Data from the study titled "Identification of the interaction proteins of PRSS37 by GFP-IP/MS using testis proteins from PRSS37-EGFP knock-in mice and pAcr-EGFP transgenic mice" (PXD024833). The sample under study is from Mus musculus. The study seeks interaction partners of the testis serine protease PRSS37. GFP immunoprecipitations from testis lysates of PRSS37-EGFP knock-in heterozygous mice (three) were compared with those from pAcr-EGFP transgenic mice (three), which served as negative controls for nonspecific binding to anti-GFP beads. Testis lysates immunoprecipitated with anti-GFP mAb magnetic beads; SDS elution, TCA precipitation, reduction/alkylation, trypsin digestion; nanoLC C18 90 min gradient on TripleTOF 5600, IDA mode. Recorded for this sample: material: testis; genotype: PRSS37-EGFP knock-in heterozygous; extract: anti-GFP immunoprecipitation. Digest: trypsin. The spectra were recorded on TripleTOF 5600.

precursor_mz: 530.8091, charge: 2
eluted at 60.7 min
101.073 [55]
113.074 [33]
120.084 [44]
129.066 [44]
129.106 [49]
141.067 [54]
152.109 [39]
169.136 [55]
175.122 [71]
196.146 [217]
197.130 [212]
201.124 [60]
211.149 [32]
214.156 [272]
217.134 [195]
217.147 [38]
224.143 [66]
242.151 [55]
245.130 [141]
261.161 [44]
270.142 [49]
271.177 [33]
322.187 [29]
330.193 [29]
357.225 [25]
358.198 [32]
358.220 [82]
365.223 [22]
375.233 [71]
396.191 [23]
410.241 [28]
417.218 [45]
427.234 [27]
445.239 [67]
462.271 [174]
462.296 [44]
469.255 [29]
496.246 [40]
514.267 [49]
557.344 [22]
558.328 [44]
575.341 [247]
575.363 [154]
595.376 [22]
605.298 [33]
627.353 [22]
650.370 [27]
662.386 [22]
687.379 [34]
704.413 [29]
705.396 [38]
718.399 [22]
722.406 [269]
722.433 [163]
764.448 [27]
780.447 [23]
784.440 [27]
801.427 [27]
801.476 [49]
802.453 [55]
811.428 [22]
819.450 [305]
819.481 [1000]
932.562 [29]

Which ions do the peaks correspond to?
{"y1": 175.122, "y3": 375.233, "y4": 462.271, "y5": 575.341, "y6": 722.406, "y7": 819.481, "y7^2": 410.241, "y8": 932.562, "b2": 242.151, "y2-NH3": 271.177, "y3-H2O": 357.225, "y4-NH3": 445.239, "y5-H2O": 557.344, "y5-NH3": 558.328, "y6-H2O": 704.413, "y6-NH3": 705.396, "y7-H2O": 801.476, "y7-NH3": 802.453, "b2-H2O": 224.143, "a2": 214.156, "LS internal": 201.124, "PF-CO internal": 217.134, "PF internal": 245.130, "FL internal": 261.161, "immonium F": 120.084}

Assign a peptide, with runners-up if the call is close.
QLPFLSSLR
Estimated confidence: almost certain, 99%
Runners-up: n/a

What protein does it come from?
Spermatogenesis-associated protein 20 (Spata20, Q80YT5), residues 750 to 758.

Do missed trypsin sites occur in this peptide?
There are none.